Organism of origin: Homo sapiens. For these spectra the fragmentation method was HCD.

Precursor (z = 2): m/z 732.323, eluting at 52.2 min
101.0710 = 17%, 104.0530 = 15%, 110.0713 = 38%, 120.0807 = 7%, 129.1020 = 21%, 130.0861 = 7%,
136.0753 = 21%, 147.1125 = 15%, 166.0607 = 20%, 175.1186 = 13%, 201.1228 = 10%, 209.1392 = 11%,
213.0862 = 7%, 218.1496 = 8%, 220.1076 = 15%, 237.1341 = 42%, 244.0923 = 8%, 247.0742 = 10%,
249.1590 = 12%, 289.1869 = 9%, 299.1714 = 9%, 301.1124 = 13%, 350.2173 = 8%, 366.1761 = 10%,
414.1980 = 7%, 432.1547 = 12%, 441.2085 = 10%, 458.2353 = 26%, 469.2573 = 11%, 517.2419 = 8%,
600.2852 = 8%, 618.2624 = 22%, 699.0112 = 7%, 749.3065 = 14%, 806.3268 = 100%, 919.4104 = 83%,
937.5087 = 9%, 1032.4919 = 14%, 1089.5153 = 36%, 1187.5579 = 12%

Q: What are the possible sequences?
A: {"MDQGLLGMC(+57.02)PGER": 0.99}

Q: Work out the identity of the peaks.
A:
175.1186	y1
458.2353	y4
618.2624	y5
749.3065	y6
806.3268	y7
919.4104	y8
1032.4919	y9
1089.5153	y10
247.0742	b2
432.1547	b4
441.2085	y4-NH3
600.2852	y11-H2O^2
244.0923	internal DQ
299.1714	internal QGL
301.1124	internal DQG
414.1980	internal DQGL
101.0710	immonium Q
104.0530	immonium M

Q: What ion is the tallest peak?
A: That's y7 at m/z 806.3268, in other words the last 7 residues (GMCPGER), charge 1+.

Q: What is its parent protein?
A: Peptidyl-prolyl cis-trans isomerase FKBP10 (FKBP10, Q96AY3), residues 214 to 226.